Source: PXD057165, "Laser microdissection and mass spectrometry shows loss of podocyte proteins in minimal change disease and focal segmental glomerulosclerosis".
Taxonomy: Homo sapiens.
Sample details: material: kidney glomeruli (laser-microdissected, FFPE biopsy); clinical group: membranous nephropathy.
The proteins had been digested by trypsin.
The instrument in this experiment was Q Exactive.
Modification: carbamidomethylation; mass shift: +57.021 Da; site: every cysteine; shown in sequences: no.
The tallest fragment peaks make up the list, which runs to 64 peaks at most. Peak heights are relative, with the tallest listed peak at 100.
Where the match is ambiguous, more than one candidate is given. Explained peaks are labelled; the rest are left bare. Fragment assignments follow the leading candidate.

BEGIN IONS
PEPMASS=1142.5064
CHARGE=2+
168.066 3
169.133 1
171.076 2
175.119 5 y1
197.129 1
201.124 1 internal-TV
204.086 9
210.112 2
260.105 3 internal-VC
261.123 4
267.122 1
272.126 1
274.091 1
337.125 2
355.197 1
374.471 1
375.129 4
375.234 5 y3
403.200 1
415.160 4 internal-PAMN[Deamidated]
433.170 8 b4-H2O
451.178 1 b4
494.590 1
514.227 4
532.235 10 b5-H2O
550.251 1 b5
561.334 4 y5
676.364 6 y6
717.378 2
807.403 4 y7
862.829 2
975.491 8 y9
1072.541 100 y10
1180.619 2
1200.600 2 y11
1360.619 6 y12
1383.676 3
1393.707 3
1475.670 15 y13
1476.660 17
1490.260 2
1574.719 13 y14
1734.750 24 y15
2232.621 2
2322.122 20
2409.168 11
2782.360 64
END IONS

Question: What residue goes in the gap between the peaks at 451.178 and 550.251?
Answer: It works out to 99.073, which fits valine (V) (residue mass 99.068).

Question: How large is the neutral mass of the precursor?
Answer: Taking the proton mass 1.00728 off the m/z and then multiplying by 2 gives 2282.998 Da.

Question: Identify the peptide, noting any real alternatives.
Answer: EGYTVCVDCQPPAMN[Deamidated]SVSLR [near certain]

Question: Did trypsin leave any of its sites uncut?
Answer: There are none.

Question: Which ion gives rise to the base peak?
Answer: The peak at m/z 1072.541 belongs to y10, i.e. the last 10 residues (PPAMNSVSLR), charge 1+.